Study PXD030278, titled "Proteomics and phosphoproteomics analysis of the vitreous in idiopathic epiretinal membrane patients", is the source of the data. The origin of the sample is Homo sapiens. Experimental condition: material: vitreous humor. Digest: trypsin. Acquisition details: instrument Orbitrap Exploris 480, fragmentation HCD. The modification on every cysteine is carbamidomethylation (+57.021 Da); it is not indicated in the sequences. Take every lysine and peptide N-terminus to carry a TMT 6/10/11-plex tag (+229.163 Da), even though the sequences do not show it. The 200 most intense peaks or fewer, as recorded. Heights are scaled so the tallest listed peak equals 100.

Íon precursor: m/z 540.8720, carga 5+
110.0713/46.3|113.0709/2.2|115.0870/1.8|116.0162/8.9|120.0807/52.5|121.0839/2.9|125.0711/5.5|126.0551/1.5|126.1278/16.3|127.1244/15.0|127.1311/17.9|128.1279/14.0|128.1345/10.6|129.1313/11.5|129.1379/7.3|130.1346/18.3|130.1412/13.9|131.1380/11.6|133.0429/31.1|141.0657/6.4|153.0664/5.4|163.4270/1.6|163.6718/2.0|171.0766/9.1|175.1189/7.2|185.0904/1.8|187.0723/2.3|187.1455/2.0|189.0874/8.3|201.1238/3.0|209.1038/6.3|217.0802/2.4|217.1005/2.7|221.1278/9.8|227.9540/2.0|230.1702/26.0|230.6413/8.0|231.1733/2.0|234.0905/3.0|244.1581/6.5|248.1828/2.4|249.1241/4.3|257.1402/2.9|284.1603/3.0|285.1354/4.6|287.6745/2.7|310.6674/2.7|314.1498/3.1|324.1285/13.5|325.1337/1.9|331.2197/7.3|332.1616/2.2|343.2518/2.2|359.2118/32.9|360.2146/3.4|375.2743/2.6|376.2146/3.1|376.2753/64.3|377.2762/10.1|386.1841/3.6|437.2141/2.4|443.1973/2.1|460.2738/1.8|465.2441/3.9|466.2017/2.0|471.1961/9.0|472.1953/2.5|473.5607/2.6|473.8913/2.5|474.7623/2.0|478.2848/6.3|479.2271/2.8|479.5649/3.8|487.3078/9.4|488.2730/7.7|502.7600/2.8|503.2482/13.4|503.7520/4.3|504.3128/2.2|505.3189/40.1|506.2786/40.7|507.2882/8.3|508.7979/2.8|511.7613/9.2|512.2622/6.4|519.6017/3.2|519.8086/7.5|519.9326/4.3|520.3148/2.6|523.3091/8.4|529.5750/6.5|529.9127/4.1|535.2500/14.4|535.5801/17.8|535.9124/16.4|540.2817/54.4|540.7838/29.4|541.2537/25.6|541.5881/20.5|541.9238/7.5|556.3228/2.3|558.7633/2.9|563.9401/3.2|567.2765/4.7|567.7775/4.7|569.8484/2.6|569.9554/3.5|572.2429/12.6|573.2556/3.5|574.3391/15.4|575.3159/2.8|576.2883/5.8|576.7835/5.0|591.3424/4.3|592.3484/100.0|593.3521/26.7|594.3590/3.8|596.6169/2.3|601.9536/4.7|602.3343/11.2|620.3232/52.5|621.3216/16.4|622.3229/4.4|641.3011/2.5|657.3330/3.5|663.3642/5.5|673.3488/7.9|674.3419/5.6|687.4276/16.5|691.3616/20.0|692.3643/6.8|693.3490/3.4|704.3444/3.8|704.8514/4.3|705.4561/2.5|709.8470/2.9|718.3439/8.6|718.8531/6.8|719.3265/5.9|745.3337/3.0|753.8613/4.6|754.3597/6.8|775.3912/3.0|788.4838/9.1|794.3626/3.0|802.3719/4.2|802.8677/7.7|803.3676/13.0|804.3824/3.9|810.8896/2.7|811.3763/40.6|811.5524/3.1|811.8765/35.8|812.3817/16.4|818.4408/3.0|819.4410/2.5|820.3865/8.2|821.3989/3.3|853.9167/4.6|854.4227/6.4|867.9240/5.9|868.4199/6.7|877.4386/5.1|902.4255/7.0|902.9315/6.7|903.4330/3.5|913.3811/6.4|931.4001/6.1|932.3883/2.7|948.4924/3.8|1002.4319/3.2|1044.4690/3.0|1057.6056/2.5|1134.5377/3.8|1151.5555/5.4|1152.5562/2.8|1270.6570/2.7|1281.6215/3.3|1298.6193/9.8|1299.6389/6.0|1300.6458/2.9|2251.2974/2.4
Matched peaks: 376.28 [y1], 505.32 [y2], 592.35 [y3], 775.39 [y11++], 359.21 [b1], 506.28 [b2], 620.32 [b3], 691.36 [b4], 1151.56 [b8], 1298.62 [b9], 718.34 [b10++], 753.86 [b11++], 811.38 [b12++], 867.92 [b13++], 487.31 [y2-H2O], 244.16 [y2-H2O++], 574.34 [y3-H2O], 575.32 [y3-NH3], 287.67 [y3-H2O++], 687.43 [y4-H2O], 948.49 [y6-H2O], 693.35 [y10-NH3++], 488.27 [b2-H2O], 673.35 [b4-H2O], 803.37 [b5-NH3], 1134.54 [b8-NH3], 802.37 [b12-H2O++], 802.87 [b12-NH3++], 331.22 [a1], 478.28 [a2], 663.36 [a4], 187.07 [AD internal], 189.09 [SE-CO internal], 201.12 [LS internal], 209.10 [HA internal], 217.08 [SE internal], 221.13 [TF-CO internal], 249.12 [TF internal], 257.14 [FH-CO internal], 285.14 [FH internal], 314.15 [TFT[-18.0106]-H2O internal], 324.13 [HAD internal], 332.16 [TFT[-18.0106] internal], 437.21 [HADI internal], 471.20 [FHAD internal], 479.23 [TFT[-18.0106]F internal], 110.07 [imm(H)], 120.08 [imm(F)], 133.04 [imm(C(cam))], 230.17 [whole tag], 126.13 [tag reporter], 127.12 [tag reporter], 127.13 [tag reporter], 128.13 [tag reporter], 128.13 [tag reporter], 129.13 [tag reporter], 129.14 [tag reporter], 130.13 [tag reporter], 130.14 [tag reporter], 131.14 [tag reporter], 121.08 [imm(F) iso1], 231.17 [whole tag iso1], 325.13 [HAD internal iso1], 360.21 [b1 iso1], 377.28 [y1 iso1], 472.20 [FHAD internal iso1], 593.35 [y3 iso1], 594.36 [y3 iso2], 621.32 [b3 iso1], 622.32 [b3 iso2], 692.36 [b4 iso1], 754.36 [b11++ iso1], 811.88 [b12++ iso1], 812.38 [b12++ iso2], 868.42 [b13++ iso1], 1152.56 [b8 iso1]
First choice: EFNAETFT[-18.0106]FHADICTLSEK [long shot] / EFNAET[-18.0106]FTFHADICTLSEK [long shot] / EFNAE[-18.0106]TFTFHADICTLSEK [long shot]
Localization is not certain.
Taxon: Homo sapiens
Neutral mass: 2699.324 Da